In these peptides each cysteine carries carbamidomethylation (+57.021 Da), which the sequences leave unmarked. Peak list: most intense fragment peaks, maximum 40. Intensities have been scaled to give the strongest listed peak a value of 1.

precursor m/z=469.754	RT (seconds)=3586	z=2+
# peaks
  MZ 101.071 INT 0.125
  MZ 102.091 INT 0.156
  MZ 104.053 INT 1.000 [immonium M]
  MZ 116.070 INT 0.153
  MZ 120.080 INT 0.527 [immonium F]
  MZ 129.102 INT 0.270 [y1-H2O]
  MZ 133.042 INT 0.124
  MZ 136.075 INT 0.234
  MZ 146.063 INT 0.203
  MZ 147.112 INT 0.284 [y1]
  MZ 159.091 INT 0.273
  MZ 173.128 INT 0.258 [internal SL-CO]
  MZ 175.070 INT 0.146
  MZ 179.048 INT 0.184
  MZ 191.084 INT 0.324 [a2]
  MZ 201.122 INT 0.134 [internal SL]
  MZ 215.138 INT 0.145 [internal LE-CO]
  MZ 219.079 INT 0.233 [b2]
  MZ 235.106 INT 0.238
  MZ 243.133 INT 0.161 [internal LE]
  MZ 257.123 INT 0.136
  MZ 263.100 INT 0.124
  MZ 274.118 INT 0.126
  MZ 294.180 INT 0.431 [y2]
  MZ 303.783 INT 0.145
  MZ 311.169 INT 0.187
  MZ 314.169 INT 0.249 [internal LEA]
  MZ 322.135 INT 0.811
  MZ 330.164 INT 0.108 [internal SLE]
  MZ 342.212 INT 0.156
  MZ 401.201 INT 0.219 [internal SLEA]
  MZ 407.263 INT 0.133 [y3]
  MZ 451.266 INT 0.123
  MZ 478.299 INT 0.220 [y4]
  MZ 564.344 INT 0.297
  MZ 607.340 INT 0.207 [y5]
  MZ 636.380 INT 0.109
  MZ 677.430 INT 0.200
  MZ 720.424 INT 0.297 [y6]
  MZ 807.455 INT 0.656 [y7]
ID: MSLEALFK 99%
Elemental formula: C43H71N9O12S | Calculated monoisotopic mass: 937.4943 Da | Intensity explained: 58% | Protein match: Coronin (LOC116293970, A0A6P8HXL0) | Location: 386-393 | Precursor neutral mass: 937.493 Da

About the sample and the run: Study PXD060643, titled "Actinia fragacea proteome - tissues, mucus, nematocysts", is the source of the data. The sample comes from Actinia fragacea. Recorded for this sample: extract: SDT buffer protein extract, trypsin digest. Protease used: trypsin. For these measurements the instrument was Q Exactive HF and fragmentation was done by HCD.